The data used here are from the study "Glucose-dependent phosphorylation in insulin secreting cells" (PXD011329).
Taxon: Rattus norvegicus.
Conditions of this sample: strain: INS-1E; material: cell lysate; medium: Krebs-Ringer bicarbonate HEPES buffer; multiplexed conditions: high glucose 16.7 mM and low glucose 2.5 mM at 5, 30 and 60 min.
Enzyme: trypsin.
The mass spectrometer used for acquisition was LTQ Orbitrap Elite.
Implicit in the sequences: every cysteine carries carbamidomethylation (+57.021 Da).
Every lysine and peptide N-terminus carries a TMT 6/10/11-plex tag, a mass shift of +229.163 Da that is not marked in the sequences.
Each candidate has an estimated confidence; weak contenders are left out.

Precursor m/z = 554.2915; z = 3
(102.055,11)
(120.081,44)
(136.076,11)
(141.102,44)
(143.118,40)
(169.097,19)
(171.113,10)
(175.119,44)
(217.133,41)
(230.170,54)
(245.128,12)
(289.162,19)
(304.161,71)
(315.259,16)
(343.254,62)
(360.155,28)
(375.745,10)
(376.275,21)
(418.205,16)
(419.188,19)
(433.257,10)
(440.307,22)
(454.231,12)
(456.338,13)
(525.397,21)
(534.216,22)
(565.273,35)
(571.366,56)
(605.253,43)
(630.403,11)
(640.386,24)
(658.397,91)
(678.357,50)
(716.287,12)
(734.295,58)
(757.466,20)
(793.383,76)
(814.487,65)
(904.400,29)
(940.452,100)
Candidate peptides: {"ILDSVGIEADDER": "99%"}
Elemental formula: C67[13C]4H118N17[15N]O27
Error: +0.5 ppm
Share of listed intensity explained: 57%
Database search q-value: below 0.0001
Order taken from the database: none
Fragment matches: Imm-E = 102.055; int GI-CO = 143.118; int GI = 171.113; y1 = 175.119; intact tag = 230.170; y2 = 304.161; a1 = 315.259; b1 = 343.254; y3 = 419.188; b2 = 456.338; y4 = 534.216; b3 = 571.366; y5 = 605.253; a4 = 630.403; b4-H2O = 640.386; b4 = 658.397; y6-H2O = 716.287; y6 = 734.295; b5 = 757.466; b6 = 814.487; y8 = 904.400